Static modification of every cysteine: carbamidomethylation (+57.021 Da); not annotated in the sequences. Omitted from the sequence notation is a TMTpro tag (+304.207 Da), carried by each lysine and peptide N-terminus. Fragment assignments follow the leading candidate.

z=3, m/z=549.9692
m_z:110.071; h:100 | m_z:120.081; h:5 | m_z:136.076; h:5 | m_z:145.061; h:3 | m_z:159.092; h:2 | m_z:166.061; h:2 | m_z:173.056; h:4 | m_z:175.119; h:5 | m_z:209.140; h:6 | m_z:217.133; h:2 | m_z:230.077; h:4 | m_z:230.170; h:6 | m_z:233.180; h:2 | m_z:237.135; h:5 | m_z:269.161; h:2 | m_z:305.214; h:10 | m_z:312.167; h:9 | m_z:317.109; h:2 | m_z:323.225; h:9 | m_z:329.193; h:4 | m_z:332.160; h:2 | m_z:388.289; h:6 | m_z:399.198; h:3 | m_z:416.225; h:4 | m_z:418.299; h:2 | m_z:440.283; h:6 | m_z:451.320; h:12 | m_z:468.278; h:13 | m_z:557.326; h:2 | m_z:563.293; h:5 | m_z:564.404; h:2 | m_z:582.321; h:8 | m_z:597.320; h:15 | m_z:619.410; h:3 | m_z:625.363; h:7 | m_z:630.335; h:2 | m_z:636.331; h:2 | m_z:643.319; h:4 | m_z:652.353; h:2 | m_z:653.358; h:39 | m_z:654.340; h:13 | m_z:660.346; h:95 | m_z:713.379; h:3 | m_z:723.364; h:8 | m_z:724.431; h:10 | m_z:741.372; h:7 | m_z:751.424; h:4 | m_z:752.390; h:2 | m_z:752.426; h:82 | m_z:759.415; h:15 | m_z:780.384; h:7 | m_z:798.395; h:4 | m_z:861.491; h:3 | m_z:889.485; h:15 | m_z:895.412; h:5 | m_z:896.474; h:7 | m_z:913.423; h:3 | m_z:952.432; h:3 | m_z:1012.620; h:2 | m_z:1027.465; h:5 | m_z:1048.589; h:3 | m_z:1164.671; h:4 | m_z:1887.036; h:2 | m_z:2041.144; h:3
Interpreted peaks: 175.119 -> y1 +R, 329.193 -> y3 +PG, 416.225 -> y4 +S, 563.293 -> y5 +F, 660.346 -> y6 +P, 759.415 -> y7 +V, 896.474 -> y8 +H, 582.321 -> b3 +GYG, 653.358 -> b4 +A, 752.426 -> b5 +V, 889.485 -> b6 +H, 312.167 -> y3-NH3, 399.198 -> y4-NH3, 643.319 -> y6-NH3, 625.363 -> a4, 724.431 -> a5, 861.491 -> a6, 209.140 -> int(VH-CO), 237.135 -> int(VH), 332.160 -> int(PFS), 110.071 -> imm. H, 120.081 -> imm. F, 136.076 -> imm. Y, 305.214 -> cleaved tag
Candidate: GYGAVHVPFSPGR, 0.95
Modifications: only the fixed ones
Chemical formula: C70[13C]7H115N19[15N]2O19
Monoisotopic mass: 1646.8854 Da
Precursor mass error: +0.2 ppm
Intensity explained: 71%
Bond coverage: 9 of 12
Protein: B9 domain-containing protein 1 (B9d1, P0C5J2)
Species: Rattus norvegicus
Precursor neutral mass: 1646.886 Da
Residues the ladder does not order: G1-G3, P11-G12

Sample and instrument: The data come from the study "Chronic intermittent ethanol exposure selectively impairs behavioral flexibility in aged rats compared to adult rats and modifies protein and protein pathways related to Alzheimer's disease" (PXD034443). organism=Rattus norvegicus. The enzyme used for digestion was trypsin. Acquired on Q Exactive HF.